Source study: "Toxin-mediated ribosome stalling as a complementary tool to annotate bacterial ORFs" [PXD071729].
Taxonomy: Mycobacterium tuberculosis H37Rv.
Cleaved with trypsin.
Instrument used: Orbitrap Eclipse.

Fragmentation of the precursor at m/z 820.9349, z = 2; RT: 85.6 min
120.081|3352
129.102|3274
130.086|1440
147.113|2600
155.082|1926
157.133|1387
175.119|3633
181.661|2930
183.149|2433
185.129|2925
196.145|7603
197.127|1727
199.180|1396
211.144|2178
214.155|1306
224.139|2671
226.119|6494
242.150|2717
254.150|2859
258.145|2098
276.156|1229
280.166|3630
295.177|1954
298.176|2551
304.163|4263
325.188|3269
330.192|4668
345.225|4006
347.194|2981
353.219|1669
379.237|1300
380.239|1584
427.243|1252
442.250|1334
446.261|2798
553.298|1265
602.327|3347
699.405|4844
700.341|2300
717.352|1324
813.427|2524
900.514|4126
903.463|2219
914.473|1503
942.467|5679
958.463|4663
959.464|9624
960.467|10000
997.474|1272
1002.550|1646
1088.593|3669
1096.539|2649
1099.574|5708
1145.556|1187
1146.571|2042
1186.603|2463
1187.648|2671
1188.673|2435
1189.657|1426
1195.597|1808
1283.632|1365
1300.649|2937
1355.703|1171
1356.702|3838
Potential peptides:
1. AGLVNSPVSVDAADGLR (high, 99%)
Modifications: none
Precursor error: +1.4 ppm
Explained intensity: 17%
Protein: Type-5 uracil-DNA glycosylase (udgB, P9WM53)
Observed mass: 1639.855 Da
Peaks accounted for:
| m/z | ion |
|---|---|
| 175.119 | y1 |
| 345.225 | y3 |
| 602.327 | y6 |
| 717.352 | y7 |
| 1099.574 | y11 |
| 1186.603 | y12 |
| 1300.649 | y13 |
| 242.150 | b3 |
| 1283.632 | y13-NH3 |
| 224.139 | b3-H2O |
| 214.155 | a3 |